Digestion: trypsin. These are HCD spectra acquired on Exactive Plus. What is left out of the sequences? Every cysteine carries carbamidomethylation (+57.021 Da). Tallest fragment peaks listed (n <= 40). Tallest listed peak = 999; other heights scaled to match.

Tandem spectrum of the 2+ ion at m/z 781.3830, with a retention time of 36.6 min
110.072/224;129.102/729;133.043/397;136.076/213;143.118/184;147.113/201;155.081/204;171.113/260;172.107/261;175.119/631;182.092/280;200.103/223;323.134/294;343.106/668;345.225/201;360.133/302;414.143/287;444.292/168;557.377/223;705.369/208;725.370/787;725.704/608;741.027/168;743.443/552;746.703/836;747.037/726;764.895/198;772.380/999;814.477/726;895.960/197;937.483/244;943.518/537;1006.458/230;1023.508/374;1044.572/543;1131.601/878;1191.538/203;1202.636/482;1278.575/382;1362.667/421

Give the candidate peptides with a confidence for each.
  QACASTEAGEIVVAR (confidence 0.99)

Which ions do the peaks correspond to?
133.043 [C(cam) immonium] | 143.118 [internal VA-CO] | 171.113 [internal VA] | 172.107 [a(2)] | 175.119 [y(1)] | 182.092 [b(2)-H2O] | 200.103 [b(2)] | 343.106 [b(3)-NH3] | 345.225 [y(3)] | 360.133 [b(3)] | 414.143 [b(4)-NH3] | 444.292 [y(4)] | 557.377 [y(5)] | 743.443 [y(7)] | 772.380 [p-H2O++] | 814.477 [y(8)] | 943.518 [y(9)] | 1044.572 [y(10)] | 1131.601 [y(11)] | 1202.636 [y(12)] | 1362.667 [y(13)]

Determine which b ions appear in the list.
b2 and b3.